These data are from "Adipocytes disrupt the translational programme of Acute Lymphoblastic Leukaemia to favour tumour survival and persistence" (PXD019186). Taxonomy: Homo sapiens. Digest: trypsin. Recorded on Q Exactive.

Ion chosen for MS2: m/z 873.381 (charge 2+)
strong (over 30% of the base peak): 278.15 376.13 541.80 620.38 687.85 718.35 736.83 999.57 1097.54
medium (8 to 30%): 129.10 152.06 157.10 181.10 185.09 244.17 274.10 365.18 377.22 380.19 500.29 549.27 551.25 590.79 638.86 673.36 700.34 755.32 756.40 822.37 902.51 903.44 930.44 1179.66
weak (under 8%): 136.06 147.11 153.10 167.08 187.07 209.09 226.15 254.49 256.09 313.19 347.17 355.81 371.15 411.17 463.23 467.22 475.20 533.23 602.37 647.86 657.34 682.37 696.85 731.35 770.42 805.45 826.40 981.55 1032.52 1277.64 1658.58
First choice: GESPPT[Phospho]PPGQPPIS[Phospho]PK (confident)
Chemical formula: C71H114N18O29P2
Monoisotopic mass: 1744.7474 Da
Share of listed intensity explained: 70%
Bond coverage: 9 of 15
Source protein: Phosphatidylinositol 3,4,5-trisphosphate 5-phosphatase 1 (INPP5D, Q92835)
Residues: 958-973
Species: Homo sapiens
Ions assigned:
129.10 y1-H2O
147.11 y1
157.10 int SP-CO
167.08 int SP-H2O
185.09 int SP
187.07 b2
226.15 y2-H2O
244.17 y2
256.09 b3-H2O
274.10 b3
313.19 y3-H3PO4
371.15 b4
376.13 int PPT[Phospho]
380.19 int PPGQ
411.17 y3
500.29 y10-H3PO4++
549.27 y10++
551.25 b6-H3PO4
590.79 y11-H3PO4++
620.38 y6-H3PO4
687.85 y13-H3PO4++
700.34 y6-H2O
718.35 y6
731.35 y14-H3PO4++
736.83 y13++
805.45 y8-H3PO4
902.51 y9-H3PO4
903.44 y8
930.44 b10-H3PO4
999.57 y10-H3PO4
1097.54 y10
1277.64 y12-H3PO4